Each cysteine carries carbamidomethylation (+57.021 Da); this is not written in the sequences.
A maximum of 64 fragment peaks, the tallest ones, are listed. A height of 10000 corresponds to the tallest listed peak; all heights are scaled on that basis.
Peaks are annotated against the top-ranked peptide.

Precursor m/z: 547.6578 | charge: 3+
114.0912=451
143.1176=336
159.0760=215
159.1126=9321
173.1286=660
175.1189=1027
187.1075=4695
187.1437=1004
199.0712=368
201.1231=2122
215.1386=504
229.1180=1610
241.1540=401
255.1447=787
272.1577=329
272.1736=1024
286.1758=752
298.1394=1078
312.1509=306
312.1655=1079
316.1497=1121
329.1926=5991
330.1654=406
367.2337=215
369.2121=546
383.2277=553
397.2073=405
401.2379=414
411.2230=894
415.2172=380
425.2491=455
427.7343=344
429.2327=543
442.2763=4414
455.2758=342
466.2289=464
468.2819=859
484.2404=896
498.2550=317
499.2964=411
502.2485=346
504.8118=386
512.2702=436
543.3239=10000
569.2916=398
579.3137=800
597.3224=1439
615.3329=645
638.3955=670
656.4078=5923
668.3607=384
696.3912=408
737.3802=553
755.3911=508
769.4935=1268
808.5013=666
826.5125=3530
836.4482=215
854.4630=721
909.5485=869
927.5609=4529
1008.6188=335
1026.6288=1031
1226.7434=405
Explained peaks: internal-IS-CO at 173.1286 | y1 at 175.1189 | a2 at 187.1075 | internal-LT-CO at 187.1437 | internal-IS at 201.1231 | internal-LT at 215.1386 | y2-NH3 at 255.1447 | internal-TIG at 272.1577 | y2 at 272.1736 | y3-NH3 at 312.1655 | y3 at 329.1926 | internal-TIGP at 369.2121 | b4-H2O at 397.2073 | internal-ISSL at 401.2379 | b4 at 415.2172 | y4-NH3 at 425.2491 | y4 at 442.2763 | b5-H2O at 484.2404 | b5 at 502.2485 | y10-H2O 2+ at 504.8118 | y5 at 543.3239 | b6-H2O at 597.3224 | b6 at 615.3329 | y6-H2O at 638.3955 | y6 at 656.4078 | y7 at 769.4935 | y8-H2O at 808.5013 | y8 at 826.5125 | b9-H2O at 854.4630 | y10-H2O at 1008.6188 | y10 at 1026.6288 | y12 at 1226.7434
Match: DVISSLISGLLTIGPR
Match confidence: 95%
Monoisotopic mass: 1639.9509 Da | Precursor error: +0.4 ppm | Share of listed intensity explained: 64% | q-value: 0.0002 | Precursor neutral mass: 1639.952 Da | Residues the ladder does not order: D1-S4, I7-S8

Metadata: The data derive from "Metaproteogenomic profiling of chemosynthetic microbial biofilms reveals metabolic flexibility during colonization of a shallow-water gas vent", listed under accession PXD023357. Sample details: organism: microbial mat metagenome (Epsilon- and Gammaproteobacteria); material: filamentous microbial biofilm; setting: shallow-water marine gas vent, about 3 m depth; extract: total protein, Laemmli buffer and urea, in-gel trypsin digest; method: label-free nanoLC-MS/MS, C18, Q Exactive HF, data-dependent acquisition. Cleavage enzyme: trypsin.